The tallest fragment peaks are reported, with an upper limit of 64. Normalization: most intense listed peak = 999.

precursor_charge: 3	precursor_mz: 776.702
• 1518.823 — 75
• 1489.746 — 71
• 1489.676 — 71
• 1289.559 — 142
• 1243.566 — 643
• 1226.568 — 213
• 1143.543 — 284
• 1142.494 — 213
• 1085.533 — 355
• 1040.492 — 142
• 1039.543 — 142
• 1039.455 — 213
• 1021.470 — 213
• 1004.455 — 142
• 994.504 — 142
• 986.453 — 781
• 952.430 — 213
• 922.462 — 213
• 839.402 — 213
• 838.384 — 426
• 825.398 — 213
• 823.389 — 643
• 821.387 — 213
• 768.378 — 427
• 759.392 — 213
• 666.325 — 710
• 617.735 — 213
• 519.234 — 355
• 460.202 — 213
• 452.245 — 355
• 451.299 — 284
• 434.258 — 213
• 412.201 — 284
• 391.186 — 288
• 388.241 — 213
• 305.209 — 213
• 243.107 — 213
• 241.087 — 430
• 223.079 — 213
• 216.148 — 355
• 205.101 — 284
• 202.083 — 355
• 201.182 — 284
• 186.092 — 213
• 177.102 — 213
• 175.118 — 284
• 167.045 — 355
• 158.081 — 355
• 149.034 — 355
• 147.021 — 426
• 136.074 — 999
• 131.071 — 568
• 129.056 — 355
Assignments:
175.118	y1
391.186	y3
666.325	y5
952.430	y8
1243.566	y11
452.245	b1
823.389	b5
986.453	b6
1085.533	b7
821.387	y7-NH3
1021.470	y9-H2O
759.392	b5-CH4SO
243.107	int(AGN)
136.074	Imm-Y
305.209	intact tag
Likeliest peptide: (+304.21)-M(+15.99)AGNEYVGFSNATFQSER, fairly confident
Modifications: an iTRAQ 8-plex tag on the N-terminus and oxidation on M1 | Chemical formula: C93[13C]7H150N27[15N]O34S | Calculated mass: 2327.0795 Da | Intensity explained: 39% | Cleavages seen: 8 of 17 | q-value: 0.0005 | Protein match: Glutaminase kidney isoform, mitochondrial (GLS, O94925) | Organism: Homo sapiens | Neutral mass: 2327.084 Da | Order taken from the database: A2-E5, G8-S10, N11-T13, F14-Q15, S16-E17

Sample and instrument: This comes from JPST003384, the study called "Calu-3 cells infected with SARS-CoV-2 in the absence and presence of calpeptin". The biological source of the sample is Homo sapiens. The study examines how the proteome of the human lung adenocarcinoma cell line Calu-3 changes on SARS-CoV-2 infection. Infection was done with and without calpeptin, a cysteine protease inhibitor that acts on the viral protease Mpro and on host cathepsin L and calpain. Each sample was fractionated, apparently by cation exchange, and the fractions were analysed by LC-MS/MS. Conditions of this sample: strain: Calu-3; material: cells. Enzymatic digestion was performed using trypsin. Source instrument: TripleTOF 5600.